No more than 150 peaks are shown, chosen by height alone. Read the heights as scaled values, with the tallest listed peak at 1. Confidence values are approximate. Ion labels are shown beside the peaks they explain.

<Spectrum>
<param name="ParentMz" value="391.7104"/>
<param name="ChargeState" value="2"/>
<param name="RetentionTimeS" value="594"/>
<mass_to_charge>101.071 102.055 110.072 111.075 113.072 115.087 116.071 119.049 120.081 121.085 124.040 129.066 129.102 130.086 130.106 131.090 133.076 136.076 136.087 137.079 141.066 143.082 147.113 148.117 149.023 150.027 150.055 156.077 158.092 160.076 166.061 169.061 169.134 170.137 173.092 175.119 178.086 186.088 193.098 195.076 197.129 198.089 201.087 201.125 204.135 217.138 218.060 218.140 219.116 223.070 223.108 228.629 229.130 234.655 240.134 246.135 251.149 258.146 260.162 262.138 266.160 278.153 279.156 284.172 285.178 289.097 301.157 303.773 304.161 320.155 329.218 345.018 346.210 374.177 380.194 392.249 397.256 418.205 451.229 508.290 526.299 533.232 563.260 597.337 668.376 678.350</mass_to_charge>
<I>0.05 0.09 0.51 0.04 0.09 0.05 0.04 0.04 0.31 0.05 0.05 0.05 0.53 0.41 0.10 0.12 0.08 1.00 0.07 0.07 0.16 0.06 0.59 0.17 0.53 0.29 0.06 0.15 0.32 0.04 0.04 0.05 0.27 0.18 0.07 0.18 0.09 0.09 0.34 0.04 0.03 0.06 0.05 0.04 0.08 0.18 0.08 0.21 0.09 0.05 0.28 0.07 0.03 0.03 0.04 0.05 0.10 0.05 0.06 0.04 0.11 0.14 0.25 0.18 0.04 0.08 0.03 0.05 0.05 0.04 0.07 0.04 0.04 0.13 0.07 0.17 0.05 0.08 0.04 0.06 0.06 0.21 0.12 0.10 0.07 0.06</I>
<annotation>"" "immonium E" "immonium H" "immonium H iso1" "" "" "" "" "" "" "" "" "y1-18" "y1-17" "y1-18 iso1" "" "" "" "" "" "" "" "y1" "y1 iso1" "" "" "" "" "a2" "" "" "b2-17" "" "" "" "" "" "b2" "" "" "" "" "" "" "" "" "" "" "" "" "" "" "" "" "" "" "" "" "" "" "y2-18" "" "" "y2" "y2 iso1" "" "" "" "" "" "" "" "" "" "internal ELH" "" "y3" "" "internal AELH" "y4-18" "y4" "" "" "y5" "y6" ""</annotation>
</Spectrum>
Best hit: NAAELHK
Confidence in the match: 99%
Next best: n/a
Share of listed intensity explained: 32%
Backbone bonds with an ion: 6 of 6
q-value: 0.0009
Source protein: Glucosidase 2 subunit beta (GCS2beta, Q9VJD1)
Observed mass: 781.406 Da
Residues the ladder does not order: none

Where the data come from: The material is from Drosophila melanogaster. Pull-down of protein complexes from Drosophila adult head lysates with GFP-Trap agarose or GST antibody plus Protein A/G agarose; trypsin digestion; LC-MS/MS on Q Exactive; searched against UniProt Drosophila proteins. Experimental condition: extract: affinity pull-down. The proteins were cleaved with trypsin. The spectra come from Q Exactive, and fragmentation was by HCD.